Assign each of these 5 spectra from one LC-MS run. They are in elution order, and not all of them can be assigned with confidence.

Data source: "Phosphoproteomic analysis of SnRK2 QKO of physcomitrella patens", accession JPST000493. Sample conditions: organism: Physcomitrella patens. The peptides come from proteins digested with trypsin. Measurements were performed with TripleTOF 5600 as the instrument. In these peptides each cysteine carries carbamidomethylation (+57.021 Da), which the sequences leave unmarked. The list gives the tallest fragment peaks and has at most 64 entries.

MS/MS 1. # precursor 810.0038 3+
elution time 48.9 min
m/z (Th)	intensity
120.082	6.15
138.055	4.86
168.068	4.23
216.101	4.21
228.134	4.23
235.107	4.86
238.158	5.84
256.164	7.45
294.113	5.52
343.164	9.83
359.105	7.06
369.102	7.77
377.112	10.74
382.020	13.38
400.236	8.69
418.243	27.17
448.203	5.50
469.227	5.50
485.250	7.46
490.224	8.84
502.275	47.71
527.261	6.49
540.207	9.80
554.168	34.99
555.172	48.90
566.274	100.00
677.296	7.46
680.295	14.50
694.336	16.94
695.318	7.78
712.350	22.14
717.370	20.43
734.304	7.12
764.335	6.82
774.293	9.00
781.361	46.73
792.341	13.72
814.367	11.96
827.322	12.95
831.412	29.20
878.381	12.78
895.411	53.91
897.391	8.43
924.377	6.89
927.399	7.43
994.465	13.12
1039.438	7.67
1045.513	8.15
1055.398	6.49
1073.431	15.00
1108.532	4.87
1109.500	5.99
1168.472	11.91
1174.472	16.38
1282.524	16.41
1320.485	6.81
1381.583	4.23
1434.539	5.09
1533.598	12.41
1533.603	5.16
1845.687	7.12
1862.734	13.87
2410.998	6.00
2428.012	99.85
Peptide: no confident match
Observed mass: 2426.990 Da

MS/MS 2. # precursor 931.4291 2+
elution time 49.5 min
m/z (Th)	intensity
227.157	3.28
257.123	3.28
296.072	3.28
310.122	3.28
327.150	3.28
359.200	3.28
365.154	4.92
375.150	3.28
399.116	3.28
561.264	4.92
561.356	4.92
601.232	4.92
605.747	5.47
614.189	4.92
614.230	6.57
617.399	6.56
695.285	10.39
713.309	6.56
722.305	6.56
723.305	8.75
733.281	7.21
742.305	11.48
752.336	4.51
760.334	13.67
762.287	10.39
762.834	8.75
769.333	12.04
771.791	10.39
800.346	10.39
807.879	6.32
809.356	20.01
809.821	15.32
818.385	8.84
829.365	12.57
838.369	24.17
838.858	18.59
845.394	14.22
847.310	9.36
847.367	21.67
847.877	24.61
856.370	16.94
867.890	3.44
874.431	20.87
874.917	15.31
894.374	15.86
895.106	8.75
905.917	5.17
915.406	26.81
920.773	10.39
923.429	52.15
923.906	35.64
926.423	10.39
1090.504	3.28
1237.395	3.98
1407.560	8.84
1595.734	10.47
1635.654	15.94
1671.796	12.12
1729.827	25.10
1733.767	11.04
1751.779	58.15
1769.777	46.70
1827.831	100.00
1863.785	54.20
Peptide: unassigned
Observed mass: 1860.844 Da

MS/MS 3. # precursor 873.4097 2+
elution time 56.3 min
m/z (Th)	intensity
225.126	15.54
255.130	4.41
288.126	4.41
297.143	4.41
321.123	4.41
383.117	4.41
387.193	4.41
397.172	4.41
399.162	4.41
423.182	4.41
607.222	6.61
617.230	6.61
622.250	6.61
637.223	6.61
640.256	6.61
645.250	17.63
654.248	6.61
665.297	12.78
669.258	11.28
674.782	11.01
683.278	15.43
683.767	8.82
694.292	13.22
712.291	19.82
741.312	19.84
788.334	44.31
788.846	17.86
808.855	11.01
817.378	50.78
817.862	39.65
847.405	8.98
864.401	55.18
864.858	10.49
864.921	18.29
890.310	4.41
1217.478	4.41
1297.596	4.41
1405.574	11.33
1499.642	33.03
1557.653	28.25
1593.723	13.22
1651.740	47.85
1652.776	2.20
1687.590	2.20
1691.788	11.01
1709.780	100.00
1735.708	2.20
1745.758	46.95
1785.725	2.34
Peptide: none found
Observed mass: 1744.805 Da

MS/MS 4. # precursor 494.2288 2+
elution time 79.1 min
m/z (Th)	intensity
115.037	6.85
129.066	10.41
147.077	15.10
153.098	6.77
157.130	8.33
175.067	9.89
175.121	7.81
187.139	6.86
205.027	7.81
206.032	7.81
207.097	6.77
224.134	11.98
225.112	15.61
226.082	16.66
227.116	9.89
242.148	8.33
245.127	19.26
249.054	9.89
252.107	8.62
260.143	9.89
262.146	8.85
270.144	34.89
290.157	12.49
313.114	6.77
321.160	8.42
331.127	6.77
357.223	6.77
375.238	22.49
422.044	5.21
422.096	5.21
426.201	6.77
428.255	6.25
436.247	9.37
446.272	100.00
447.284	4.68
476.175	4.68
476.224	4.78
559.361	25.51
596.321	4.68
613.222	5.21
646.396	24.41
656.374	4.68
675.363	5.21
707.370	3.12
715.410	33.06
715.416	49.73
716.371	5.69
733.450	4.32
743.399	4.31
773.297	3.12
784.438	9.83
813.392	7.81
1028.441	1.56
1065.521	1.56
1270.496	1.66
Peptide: SSS[Phospho]SLALSR (95%)
Calculated monoisotopic mass: 986.4434 Da
Precursor mass error: -0.3 ppm
Cleavages seen: 7 of 8
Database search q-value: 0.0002
Observed mass: 986.443 Da
Fragment assignments:
- 147.077: a2
- 175.121: y1
- 245.127: y2-17
- 262.146: y2
- 331.127: b4-98
- 357.223: y3-18
- 375.238: y3
- 428.255: y4-18
- 446.272: y4
- 559.361: y5
- 613.222: b6
- 646.396: y6
- 715.410: y7-98
- 813.392: y7

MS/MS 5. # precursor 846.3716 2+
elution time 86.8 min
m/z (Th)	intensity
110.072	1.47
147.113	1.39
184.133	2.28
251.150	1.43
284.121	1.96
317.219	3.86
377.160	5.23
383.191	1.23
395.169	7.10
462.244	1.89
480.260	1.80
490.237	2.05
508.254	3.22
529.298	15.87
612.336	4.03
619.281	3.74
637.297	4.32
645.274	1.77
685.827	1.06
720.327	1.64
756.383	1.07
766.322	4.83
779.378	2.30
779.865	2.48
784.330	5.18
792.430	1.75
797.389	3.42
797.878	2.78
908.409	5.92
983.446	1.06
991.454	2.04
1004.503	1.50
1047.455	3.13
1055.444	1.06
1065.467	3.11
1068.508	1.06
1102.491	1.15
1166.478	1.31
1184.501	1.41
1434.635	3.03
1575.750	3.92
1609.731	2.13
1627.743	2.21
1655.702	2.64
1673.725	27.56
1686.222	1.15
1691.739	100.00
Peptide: EQHLEM[Oxidation]PTT[Phospho]PDAVK (95%) or EQHLEM[Oxidation]PT[Phospho]TPDAVK (5%)
The peaks do not settle the modification site.
Calculated monoisotopic mass: 1690.7274 Da
Precursor mass error: +0.8 ppm
Cleavages seen: 8 of 13
Observed mass: 1690.729 Da
Fragment assignments (best match):
- 110.072: imm(H)
- 147.113: y1
- 317.219: y3
- 377.160: b3-18
- 383.191: internal PDAV
- 395.169: b3
- 480.260: a4
- 490.237: b4-18
- 508.254: b4
- 529.298: y5
- 612.336: y6-98
- 619.281: b5-18
- 637.297: b5
- 766.322: b6-18
- 784.330: b6
- 797.389: prec-98(2+)
- 908.409: y8
- 991.454: y9-64
- 1055.444: y9
- 1065.467: b9-98
- 1166.478: y10-18
- 1184.501: y10
- 1434.635: y12
- 1691.739: prec